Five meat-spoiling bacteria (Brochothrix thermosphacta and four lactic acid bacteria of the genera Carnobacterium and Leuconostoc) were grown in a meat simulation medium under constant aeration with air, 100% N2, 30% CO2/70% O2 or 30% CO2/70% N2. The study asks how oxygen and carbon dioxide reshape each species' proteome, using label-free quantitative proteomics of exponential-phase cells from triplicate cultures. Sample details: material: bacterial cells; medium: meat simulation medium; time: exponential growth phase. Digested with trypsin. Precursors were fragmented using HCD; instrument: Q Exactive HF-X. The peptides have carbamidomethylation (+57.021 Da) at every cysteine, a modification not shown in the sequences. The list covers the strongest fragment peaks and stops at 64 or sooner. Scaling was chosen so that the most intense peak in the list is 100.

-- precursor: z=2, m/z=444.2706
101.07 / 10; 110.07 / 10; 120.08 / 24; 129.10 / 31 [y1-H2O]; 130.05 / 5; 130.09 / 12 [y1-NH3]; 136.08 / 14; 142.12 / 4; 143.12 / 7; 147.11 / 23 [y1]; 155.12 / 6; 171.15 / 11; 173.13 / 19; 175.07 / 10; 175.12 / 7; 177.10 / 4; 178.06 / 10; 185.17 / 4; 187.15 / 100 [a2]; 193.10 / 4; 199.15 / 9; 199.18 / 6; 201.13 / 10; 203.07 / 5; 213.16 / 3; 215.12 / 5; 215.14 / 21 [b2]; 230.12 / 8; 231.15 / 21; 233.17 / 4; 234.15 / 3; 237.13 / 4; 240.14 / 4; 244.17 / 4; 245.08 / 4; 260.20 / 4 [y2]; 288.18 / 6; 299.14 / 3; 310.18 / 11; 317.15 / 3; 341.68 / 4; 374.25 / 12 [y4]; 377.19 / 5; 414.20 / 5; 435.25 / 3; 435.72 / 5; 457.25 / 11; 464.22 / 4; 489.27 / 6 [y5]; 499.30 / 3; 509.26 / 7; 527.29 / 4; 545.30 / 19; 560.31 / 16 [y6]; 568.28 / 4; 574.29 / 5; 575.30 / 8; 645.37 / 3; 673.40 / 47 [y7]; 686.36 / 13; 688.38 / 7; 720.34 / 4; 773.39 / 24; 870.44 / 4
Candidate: TIIADGGIK [firm, 99%]
Modifications: none | Theoretical neutral mass: 886.5124 Da | Precursor mass error: +16.1 ppm | Explained intensity: 40% | Bonds covered: 6 of 8 | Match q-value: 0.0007 | Observed mass: 886.527 Da